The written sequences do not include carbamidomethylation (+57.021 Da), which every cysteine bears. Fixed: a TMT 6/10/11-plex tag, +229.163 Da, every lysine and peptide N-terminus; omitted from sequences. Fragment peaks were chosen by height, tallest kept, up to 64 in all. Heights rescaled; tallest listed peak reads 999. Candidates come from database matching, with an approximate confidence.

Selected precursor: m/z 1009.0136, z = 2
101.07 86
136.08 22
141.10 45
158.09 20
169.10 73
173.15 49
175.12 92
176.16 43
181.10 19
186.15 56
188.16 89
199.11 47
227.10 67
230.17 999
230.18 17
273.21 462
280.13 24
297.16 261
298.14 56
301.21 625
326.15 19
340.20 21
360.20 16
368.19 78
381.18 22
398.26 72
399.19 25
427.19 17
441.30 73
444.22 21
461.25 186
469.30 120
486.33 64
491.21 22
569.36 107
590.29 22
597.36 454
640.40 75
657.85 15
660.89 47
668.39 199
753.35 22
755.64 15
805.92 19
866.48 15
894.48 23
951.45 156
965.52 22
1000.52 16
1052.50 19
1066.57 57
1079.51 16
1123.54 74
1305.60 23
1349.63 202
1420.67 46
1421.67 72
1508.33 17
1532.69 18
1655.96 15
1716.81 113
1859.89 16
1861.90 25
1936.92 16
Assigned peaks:
175.12 y(1) +R
360.20 y(3) +GQ
461.25 y(4) +T
590.29 y(5) +E
753.35 y(6) +Y
951.45 y(8) +PT
1052.50 y(9) +T
1123.54 y(10) +A
1349.63 y(12) +PE
1420.67 y(13) +A
1716.81 y(16) +PAQ
301.21 b(1) +A
398.26 b(2) +P
469.30 b(3) +A
597.36 b(4) +Q
668.39 b(5) +A
894.48 b(7) +PE
965.52 b(8) +A
1066.57 b(9) +T
158.09 y(1)-NH3
444.22 y(4)-NH3
273.21 a(1)
441.30 a(3)
569.36 a(4)
640.40 a(5)
141.10 int(PA-CO)
169.10 int(PA)
181.10 int(TP-H2O)
199.11 int(TP)
227.10 int(PE)
280.13 int(APE-H2O)
297.16 int(PAQ)
298.14 int(APE)
368.19 int(PAQA)
399.19 int(PEAT)
491.21 int(PTYE)
101.07 imm(Q)
136.08 imm(Y)
230.17 whole tag
1421.67 y(13)+i
Top candidate: APAQAPEATPTYETGQR (very high, 99%)
Modified residues: only the fixed ones; Mass error: +0.6 ppm; Matched intensity: 89%; Bonds covered: 13 of 16; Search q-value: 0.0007; Precursor neutral mass: 2016.013 Da

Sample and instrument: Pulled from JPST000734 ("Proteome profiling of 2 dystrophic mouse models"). Organism of origin: Mus musculus. The sample: strain: C57BL/6 background; material: tibialis anterior muscle; health: mixed: healthy and Duchenne muscular dystrophy models; multiplexed genotypes: wild type, mdx, mdx52 (3 mice each); fraction: IEF fraction 50. Digestion of the proteins employed trypsin. How were the spectra acquired? On Q Exactive, using HCD.